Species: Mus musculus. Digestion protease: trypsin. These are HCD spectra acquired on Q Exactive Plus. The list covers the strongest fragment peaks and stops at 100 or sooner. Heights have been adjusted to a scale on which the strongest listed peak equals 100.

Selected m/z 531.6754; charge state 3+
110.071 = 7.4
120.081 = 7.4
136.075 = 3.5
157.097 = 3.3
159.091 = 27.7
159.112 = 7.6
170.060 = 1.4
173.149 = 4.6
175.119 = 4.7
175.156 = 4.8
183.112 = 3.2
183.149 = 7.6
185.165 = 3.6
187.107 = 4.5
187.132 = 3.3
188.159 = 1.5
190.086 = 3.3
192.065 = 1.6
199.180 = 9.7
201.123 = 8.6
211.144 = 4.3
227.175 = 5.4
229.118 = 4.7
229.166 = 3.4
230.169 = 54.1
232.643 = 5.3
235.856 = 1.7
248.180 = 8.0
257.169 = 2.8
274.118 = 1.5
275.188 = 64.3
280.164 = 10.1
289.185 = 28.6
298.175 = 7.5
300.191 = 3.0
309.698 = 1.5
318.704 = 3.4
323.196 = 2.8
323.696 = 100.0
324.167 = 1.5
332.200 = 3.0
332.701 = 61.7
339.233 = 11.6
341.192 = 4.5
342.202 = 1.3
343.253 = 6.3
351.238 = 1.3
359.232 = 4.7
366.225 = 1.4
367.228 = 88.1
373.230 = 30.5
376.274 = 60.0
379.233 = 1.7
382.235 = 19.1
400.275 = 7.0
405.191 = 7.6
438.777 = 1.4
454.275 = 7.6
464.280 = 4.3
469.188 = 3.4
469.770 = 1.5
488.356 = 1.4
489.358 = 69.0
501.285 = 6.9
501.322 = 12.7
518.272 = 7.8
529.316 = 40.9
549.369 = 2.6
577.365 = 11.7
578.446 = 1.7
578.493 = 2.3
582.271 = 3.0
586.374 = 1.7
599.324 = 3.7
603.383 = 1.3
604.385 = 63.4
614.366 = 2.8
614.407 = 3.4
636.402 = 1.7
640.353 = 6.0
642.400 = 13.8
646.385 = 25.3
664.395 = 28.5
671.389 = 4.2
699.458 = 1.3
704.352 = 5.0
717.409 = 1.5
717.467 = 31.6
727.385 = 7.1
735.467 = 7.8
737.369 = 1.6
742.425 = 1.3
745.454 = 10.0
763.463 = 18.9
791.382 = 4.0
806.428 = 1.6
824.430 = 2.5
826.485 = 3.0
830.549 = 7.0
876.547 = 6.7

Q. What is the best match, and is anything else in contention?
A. [TMT6plex]-HPLSVLLDLK[TMT6plex] (0.99)

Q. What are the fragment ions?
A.
y1	376.27
y2	489.36
y3	604.39
y4	717.47
y5	830.55
b1	367.23
b2	464.28
b2++	232.64
b3	577.37
b3++	289.19
b4	664.40
b4++	332.70
b5	763.46
b5++	382.24
b6	876.55
b6++	438.78
y3-H2O	586.37
y4-H2O	699.46
b4-H2O	646.39
b4-H2O++	323.70
b5-H2O	745.45
b5-H2O++	373.23
a1	339.23
a3	549.37
a4	636.40
a5	735.47
int SV-CO	159.11
int LS-H2O	183.11
int PL-CO	183.15
int SV	187.11
int LL-CO	199.18
int LS	201.12
int PL	211.14
int LL	227.18
int LD	229.12
int PLS-H2O	280.16
int PLS	298.18
int LSV	300.19
int LLD	342.20
immonium H	110.07
tag ion	230.17

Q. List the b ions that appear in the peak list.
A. b1, b2, b3, b4, b5 and b6.

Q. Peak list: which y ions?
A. y1, y2, y3, y4 and y5.

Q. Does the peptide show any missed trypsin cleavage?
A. No missed cleavages.

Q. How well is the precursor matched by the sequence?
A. A theoretical m/z of 531.6762 puts the error at -1.5 ppm.